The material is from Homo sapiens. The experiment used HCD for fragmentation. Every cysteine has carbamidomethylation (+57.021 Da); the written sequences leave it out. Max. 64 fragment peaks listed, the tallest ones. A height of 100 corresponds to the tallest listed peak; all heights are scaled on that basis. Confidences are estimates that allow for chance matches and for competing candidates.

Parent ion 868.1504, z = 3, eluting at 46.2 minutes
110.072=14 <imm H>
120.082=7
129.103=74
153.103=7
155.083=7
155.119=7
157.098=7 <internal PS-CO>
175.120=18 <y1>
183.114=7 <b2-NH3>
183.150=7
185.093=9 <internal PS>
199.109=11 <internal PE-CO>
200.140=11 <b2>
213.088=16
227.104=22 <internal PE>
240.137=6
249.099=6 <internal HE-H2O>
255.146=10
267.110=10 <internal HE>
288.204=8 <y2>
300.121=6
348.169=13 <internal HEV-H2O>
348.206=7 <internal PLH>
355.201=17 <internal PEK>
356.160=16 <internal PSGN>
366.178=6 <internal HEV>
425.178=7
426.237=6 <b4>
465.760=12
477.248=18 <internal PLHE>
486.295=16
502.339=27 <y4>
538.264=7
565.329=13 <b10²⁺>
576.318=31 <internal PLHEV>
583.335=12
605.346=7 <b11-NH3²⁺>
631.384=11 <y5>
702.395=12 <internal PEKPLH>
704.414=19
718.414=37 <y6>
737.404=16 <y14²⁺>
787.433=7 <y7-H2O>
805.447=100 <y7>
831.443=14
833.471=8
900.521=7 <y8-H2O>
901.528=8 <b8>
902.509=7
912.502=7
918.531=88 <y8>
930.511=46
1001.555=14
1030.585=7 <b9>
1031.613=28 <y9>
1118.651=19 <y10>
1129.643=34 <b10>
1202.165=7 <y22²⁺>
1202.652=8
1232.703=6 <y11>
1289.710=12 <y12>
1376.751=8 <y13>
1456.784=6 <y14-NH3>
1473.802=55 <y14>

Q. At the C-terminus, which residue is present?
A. Arginine, symbol R.

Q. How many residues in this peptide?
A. The peptide is 24 residues long.

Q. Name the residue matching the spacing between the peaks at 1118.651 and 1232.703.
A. gap=114.052; residue=asparagine (N); residue mass=114.043

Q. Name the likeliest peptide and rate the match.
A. KAPEKPLHEVPSGNSLLSSETILR
Estimated confidence: 99%

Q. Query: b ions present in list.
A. b2, b4, b8, b9 and b10.

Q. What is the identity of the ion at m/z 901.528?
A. At m/z 901.528: b8, corresponding to the first 8 residues (KAPEKPLH), charge 1+.